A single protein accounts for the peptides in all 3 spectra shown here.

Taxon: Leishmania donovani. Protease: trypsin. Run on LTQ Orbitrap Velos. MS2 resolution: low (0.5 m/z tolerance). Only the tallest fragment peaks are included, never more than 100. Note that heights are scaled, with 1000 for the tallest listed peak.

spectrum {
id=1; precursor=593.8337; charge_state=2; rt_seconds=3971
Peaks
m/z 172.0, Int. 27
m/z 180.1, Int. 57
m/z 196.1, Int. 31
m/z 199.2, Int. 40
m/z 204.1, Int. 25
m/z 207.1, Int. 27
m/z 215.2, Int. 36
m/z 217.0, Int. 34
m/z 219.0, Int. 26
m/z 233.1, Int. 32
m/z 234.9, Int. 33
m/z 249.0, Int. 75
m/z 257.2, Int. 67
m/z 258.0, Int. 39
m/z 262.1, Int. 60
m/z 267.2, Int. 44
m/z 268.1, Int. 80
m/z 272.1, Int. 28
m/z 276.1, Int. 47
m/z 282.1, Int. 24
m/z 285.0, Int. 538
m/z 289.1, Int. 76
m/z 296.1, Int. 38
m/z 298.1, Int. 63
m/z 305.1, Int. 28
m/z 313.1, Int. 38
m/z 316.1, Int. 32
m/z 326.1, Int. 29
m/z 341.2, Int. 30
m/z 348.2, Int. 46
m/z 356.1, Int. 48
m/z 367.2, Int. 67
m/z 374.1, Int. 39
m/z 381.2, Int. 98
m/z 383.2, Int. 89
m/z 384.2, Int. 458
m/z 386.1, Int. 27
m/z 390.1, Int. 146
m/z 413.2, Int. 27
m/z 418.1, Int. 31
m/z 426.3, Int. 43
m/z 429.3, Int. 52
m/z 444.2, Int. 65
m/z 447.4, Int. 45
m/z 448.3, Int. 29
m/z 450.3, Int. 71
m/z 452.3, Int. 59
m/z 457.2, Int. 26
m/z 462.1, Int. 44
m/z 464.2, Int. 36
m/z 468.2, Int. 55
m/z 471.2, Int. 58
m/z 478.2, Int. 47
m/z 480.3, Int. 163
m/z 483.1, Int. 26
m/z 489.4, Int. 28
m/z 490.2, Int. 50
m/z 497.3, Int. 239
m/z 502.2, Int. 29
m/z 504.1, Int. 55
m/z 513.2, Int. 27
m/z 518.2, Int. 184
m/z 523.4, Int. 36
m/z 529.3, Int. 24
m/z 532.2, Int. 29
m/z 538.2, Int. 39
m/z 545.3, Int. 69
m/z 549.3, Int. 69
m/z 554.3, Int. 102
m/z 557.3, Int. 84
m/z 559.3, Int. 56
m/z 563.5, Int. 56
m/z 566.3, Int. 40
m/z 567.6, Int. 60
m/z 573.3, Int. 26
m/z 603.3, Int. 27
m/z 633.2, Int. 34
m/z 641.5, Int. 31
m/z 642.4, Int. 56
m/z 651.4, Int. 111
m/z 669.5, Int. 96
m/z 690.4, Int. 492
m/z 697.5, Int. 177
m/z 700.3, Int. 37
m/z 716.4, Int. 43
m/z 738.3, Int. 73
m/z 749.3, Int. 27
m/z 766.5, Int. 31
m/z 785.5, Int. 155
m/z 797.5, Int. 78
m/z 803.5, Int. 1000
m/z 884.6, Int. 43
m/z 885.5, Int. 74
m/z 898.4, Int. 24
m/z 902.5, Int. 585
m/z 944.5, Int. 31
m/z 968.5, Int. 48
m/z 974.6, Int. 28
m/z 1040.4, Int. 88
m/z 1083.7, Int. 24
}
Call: NGLVLTAQTNR (confident, 99%)
Peaks accounted for: 172.0 [b2], 257.2 [a3], 267.2 [b3-H2O], 268.1 [b3-NH3], 272.1 [y2-NH3], 285.0 [b3], 289.1 [y2], 367.2 [b4-NH3], 384.2 [b4], 390.1 [y3], 480.3 [b5-NH3], 497.3 [b5], 518.2 [y4], 651.4 [b7-H2O], 669.5 [b7], 690.4 [y6], 785.5 [y7-H2O], 797.5 [b8], 803.5 [y7], 885.5 [y8-NH3], 898.4 [b9], 902.5 [y8]

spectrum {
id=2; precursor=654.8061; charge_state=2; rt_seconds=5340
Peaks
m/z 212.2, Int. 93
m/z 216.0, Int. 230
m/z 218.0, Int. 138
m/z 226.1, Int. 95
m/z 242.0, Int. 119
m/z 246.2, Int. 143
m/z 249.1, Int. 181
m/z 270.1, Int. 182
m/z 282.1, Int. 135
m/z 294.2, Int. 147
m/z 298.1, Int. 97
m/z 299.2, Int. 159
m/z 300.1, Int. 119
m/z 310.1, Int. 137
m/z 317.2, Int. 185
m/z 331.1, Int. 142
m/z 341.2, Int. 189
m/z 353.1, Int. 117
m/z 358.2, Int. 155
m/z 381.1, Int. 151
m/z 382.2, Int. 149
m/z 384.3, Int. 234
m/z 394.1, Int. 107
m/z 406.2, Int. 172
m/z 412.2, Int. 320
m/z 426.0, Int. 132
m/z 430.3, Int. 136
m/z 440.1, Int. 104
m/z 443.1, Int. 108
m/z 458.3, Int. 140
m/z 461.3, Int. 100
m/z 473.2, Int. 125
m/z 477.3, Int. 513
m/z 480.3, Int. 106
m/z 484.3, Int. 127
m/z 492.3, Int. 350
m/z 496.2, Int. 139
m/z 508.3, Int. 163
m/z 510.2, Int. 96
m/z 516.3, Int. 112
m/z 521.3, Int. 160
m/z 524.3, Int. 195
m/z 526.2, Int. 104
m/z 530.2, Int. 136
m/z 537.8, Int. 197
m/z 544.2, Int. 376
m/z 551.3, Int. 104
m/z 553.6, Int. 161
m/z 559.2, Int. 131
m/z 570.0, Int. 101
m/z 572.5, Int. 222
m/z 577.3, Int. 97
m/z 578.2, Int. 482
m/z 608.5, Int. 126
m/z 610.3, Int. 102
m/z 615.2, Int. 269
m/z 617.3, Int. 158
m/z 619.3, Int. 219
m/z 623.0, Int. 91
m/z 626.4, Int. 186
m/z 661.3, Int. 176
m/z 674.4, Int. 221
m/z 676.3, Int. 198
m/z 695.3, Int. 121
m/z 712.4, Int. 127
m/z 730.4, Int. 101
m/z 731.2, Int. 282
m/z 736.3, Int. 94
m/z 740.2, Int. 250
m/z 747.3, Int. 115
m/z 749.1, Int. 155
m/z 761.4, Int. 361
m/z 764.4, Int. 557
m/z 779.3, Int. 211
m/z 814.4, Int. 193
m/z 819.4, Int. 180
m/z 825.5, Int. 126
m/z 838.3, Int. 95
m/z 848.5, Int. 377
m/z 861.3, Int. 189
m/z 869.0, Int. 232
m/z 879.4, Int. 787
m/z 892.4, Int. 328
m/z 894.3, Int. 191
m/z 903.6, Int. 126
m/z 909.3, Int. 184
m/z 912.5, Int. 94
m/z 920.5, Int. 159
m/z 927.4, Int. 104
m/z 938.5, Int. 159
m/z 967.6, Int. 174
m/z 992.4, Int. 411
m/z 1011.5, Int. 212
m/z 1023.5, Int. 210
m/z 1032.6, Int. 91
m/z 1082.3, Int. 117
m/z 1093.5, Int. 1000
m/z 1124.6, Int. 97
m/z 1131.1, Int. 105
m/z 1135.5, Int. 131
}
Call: SQTIDWTAAC[Carbamidomethyl]R (confident, 99%)
Peaks accounted for: 216.0 [b2], 299.2 [b3-H2O], 317.2 [b3], 406.2 [y3], 412.2 [b4-H2O], 430.3 [b4], 477.3 [y4], 578.2 [y5], 731.2 [b6], 764.4 [y6], 814.4 [b7-H2O], 879.4 [y7], 992.4 [y8], 1093.5 [y9]

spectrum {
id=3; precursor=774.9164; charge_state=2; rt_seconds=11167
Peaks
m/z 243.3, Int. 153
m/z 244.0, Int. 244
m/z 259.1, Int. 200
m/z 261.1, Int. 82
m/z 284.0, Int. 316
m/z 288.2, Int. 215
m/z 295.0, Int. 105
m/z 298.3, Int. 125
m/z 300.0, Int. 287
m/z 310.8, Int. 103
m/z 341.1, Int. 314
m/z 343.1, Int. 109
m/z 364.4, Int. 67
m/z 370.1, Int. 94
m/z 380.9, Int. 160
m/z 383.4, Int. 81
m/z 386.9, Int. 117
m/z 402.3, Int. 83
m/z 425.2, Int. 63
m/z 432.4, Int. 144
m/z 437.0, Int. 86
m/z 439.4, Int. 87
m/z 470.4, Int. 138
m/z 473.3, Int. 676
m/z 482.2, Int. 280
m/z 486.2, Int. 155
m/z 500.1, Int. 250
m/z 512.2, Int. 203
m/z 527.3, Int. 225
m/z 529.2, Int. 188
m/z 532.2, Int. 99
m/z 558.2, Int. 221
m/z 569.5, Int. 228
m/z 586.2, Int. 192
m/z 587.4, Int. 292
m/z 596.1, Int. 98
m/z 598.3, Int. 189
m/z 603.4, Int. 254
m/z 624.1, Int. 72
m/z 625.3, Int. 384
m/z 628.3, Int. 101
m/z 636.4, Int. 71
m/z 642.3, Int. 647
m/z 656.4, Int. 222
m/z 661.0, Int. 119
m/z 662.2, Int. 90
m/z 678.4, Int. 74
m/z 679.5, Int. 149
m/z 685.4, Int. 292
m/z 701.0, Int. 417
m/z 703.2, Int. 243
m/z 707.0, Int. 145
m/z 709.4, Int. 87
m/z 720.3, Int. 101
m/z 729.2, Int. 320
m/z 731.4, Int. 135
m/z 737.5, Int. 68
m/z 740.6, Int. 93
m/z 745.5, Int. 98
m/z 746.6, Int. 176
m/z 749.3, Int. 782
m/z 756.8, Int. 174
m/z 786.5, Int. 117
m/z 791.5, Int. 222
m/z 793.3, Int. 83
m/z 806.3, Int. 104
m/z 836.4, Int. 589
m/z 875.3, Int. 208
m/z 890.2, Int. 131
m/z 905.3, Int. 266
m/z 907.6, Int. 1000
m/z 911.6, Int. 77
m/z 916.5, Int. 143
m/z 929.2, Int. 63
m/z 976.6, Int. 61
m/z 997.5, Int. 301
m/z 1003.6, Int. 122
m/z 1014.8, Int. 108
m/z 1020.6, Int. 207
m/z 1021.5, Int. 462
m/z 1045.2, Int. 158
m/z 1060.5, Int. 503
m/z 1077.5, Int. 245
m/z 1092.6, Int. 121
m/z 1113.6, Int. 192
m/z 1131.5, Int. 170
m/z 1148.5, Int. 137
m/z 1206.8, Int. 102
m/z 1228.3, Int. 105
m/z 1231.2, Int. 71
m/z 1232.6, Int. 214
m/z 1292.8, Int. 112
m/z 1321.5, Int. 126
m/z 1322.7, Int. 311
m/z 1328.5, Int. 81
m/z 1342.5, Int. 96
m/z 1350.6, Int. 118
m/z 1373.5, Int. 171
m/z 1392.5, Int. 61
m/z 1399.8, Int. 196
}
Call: NLDWIASYIANLR (confident, 99%)
Peaks accounted for: 288.2 [y2], 343.1 [b3], 402.3 [y3], 473.3 [y4], 512.2 [b4-NH3], 529.2 [b4], 586.2 [y5], 624.1 [b5-H2O], 625.3 [b5-NH3], 642.3 [b5], 749.3 [y6], 836.4 [y7], 907.6 [y8], 1020.6 [y9], 1206.8 [y10]

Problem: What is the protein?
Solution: Voltage-dependent anion-selective channel, putative (CGC20_37125, A0A3S5H502).

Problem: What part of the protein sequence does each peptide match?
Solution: SQTIDWTAACR (158-168), NGLVLTAQTNR (173-183), NLDWIASYIANLR (243-255).

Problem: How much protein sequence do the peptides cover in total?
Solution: Covered: 35 of 277 residues = 13%.